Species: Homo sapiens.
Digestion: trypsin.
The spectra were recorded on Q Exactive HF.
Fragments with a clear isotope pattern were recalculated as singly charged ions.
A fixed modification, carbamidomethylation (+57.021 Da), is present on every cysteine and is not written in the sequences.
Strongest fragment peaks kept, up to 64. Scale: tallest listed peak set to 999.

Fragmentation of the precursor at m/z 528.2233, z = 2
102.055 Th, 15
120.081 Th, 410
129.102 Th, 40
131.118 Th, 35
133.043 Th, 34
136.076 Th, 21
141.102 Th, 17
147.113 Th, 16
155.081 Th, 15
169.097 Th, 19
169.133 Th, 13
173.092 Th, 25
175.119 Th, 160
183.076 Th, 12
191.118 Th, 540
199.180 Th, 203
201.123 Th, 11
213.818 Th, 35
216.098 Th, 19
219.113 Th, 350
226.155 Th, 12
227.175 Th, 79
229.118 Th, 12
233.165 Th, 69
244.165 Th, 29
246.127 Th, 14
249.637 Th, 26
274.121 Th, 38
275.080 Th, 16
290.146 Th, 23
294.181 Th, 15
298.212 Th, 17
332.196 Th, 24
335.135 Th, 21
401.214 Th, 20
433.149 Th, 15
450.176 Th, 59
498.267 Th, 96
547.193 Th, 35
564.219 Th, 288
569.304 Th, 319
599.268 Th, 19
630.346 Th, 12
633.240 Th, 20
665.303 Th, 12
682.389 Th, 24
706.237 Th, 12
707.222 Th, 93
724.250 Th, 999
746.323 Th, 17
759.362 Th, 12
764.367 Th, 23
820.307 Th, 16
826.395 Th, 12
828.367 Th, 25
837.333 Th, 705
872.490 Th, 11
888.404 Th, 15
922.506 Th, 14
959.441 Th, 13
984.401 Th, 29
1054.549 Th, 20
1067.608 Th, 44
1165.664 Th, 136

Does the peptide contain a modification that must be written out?
No, none to report.

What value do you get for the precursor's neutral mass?
First m/z − 1.00728, then × 2: 1054.432 Da.

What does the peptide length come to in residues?
It has 8 residues.

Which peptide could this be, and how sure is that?
AFICNCDR
Est. probability: 0.99
Competing matches: none

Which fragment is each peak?
120.08: immonium F, 133.04: immonium C(cam), 175.12: y1, 191.12: a2, 219.11: b2, 246.13: IC-CO internal, 274.12: IC internal, 275.08: CN internal, 290.15: y2, 332.20: b3, 433.15: y3-NH3, 450.18: y3, 547.19: y4-NH3, 564.22: y4, 706.24: y5-H2O, 707.22: y5-NH3, 724.25: y5, 820.31: y6-NH3, 837.33: y6, 984.40: y7